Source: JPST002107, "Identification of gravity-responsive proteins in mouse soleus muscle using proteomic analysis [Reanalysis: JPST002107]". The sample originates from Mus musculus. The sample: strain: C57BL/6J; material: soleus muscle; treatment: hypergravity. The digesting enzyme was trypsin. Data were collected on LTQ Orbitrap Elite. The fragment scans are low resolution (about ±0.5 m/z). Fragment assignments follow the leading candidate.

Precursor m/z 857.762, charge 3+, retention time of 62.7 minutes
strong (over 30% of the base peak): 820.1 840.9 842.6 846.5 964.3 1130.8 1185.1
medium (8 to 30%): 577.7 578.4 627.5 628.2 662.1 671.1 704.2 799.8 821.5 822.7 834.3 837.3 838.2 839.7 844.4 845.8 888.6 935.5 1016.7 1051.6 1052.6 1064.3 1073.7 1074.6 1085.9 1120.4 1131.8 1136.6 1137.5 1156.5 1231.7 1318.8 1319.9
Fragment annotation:
mz,ion
888.6,y8
1016.7,y10 +GA
1073.7,y11 +G
1130.8,y12 +G
1231.7,y13 +T
1318.8,y14 +S
821.5,y17^2+ +SHV
627.5,b10^2+
671.1,b11^2+ +S
842.6,b16^2+
1120.4,b21^2+
1185.1,b22^2+ +E
1136.6,b9-H2O
1074.6,y11 isotope
1131.8,y12 isotope
1137.5,b9-H2O isotope
1319.9,y14 isotope
Proposed peptides:
1. [+57.0215]-WNTEDKVSHVSTGGGASLELLEGK 0.15
2. WNTEDK[+57.0215]VSHVSTGGGASLELLEGK 0.10
3. WNTED[+57.0215]KVSHVSTGGGASLELLEGK 0.05
4. WNTE[+57.0215]DKVSHVSTGGGASLELLEGK 0.05
The peaks do not settle the modification site.